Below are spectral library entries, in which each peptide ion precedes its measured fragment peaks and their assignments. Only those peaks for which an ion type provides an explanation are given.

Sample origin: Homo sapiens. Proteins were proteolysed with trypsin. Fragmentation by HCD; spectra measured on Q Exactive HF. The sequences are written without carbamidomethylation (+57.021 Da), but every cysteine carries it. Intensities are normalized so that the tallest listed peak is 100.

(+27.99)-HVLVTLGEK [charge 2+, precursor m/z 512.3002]
72.082(26%) <immonium V>,
74.061(6%) <immonium T>,
84.045(6%) <immonium E-H2O>,
84.082(13%) <immonium K-NH3>,
86.097(38%) <immonium L/I>,
102.056(8%) <immonium E>,
110.072(31%) <immonium H>,
129.103(18%) <y1-H2O>,
130.087(11%) <y1-NH3>,
138.067(8%) <a1>,
147.114(22%) <y1>,
166.062(100%) <b1>,
173.130(6%) <int(VT-CO)>,
201.123(5%) <int(VT)>,
237.136(27%) <a2>,
247.120(7%) <b2-H2O>,
258.146(5%) <y2-H2O>,
265.131(52%) <b2>,
333.177(17%) <y3>,
378.214(17%) <b3>,
446.263(13%) <y4>,
477.288(6%) <b4>,
503.293(21%) <precursor-H2O 2+>,
547.313(20%) <y5>,
560.321(7%) <b5-H2O>,
646.379(20%) <y6>,
759.465(42%) <y7>,
858.532(11%) <y8>
Confidence: 90%